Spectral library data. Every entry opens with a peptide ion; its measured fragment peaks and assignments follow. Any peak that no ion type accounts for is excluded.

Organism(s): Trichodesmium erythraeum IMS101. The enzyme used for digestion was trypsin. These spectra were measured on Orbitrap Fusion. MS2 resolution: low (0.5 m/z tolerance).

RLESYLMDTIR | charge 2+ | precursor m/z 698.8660
<1008.48, 1000> (b(8));
<389.22, 829> (y(3));
<1009.37, 488> (b(8) isotope);
<690.83, 480> (parent-NH3^2+);
<175.09, 435> (y(1));
<1109.48, 357> (b(9));
<998.42, 347> (y(8));
<689.85, 344> (parent-H2O^2+);
<762.33, 271> (b(6));
<893.42, 239> (b(7));
<1127.51, 221> (y(9));
<136.06, 211> (imm Y);
<399.21, 207> (b(3));
<390.26, 203> (y(3) isotope);
<991.33, 197> (b(8)-NH3);
<157.07, 188> (y(1)-H2O);
<1240.54, 185> (y(10));
<371.23, 173> (a(3) or y(3)-H2O);
<1091.46, 165> (b(9)-H2O);
<555.23, 156> (b(9)^2+ or y(9)-H2O^2+);
<1128.37, 152> (y(9) isotope);
<763.34, 144> (b(6) isotope);
<911.43, 143> (y(7));
<129.08, 138> (a(1));
<271.19, 126> (y(2)-NH3);
<745.41, 114> (b(6)-NH3);
<635.31, 113> (y(5));
<1092.38, 111> (b(9)-H2O isotope);
<992.37, 110> (b(8)-NH3 isotope);
<734.37, 106> (a(6));
<253.13, 103> (b(2)-NH3);
<1194.54, 103> (a(10))
Reliability: very high, 99%

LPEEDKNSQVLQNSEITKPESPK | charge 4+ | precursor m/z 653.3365
<557.29, 1000> (y(5));
<786.40, 649> (y(7));
<1028.54, 452> (y(9));
<1115.53, 448> (y(10));
<785.39, 442> (y(14)^2+);
<244.10, 436> (y(2));
<735.81, 422> (y(13)^2+);
<331.19, 368> (y(3));
<899.45, 359> (y(8));
<685.41, 322> (y(6));
<615.26, 312> (y(11)^2+);
<787.27, 308> (y(7) isotope);
<227.13, 298> (y(2)-NH3);
<441.13, 290> (a(4) or y(8)-H2O^2+);
<808.45, 279> (b(7)-H2O);
<129.10, 277> (y(1)-H2O);
<469.25, 269> (b(4))
Reliability: very high, 99%

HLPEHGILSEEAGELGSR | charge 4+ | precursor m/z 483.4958
<319.17, 1000> (y(3));
<432.22, 891> (y(4));
<618.30, 584> (y(6));
<336.11, 528> (b(6)^2+);
<251.17, 519> (b(2));
<223.16, 513> (a(2));
<392.70, 391> (b(7)^2+);
<622.24, 364> (b(11)^2+);
<449.21, 281> (b(8)^2+ or a(4));
<175.18, 275> (y(1));
<561.29, 237> (y(5));
<689.28, 228> (y(7));
<557.27, 217> (b(10)^2+ or b(16)^3+);
<784.34, 204> (b(7));
<671.31, 172> (b(6));
<158.10, 142> (y(1)-NH3);
<897.41, 135> (b(8) or y(17)^2+);
<835.40, 133> (b(16)^2+);
<301.11, 125> (y(3)-H2O);
<600.32, 117> (y(6)-H2O)
Reliability: very high, 99%